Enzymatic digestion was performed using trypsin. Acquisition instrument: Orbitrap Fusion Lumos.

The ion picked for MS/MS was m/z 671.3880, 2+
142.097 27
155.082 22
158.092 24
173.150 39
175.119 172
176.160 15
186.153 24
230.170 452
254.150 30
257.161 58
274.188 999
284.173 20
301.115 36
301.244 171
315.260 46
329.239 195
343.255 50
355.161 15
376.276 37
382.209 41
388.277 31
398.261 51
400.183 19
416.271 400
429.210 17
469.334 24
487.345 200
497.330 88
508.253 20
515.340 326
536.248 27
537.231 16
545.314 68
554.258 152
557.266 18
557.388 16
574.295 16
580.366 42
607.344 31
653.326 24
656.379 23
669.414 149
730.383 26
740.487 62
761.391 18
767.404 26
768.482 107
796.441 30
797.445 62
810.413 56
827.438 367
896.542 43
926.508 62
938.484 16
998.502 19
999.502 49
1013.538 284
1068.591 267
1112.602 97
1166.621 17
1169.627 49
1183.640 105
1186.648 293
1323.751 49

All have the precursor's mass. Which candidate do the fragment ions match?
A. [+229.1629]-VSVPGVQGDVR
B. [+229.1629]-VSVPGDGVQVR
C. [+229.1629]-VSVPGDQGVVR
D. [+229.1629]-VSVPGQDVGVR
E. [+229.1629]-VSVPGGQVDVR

Candidate A: [+229.1629]-VSVPGVQGDVR.

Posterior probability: 99%
Interpreted peaks: 155.082 is PG internal, 158.092 is y1-NH3+, 175.119 is y1+, 230.170 is cleaved tag, 254.150 is VPG internal, 257.161 is y2-NH3+, 274.188 is y2+, 301.115 is QGD internal, 301.244 is a1+, 329.239 is b1+, 382.209 is PGVQ internal, 388.277 is a2+, 398.261 is b2-H2O+, 400.183 is VQGD internal, 416.271 is b2+, 429.210 is y4-NH3+, 487.345 is a3+, 497.330 is b3-H2O+, 515.340 is b3+, 554.258 is PGVQGD internal, 557.266 is y5-NH3+, 574.295 is y5+, 669.414 is b5+, 730.383 is y7+, 740.487 is a6+, 768.482 is b6+, 810.413 is y8-NH3+, 827.438 is y8+, 896.542 is b7+, 926.508 is y9+, 1013.538 is y10+, 1068.591 is b9+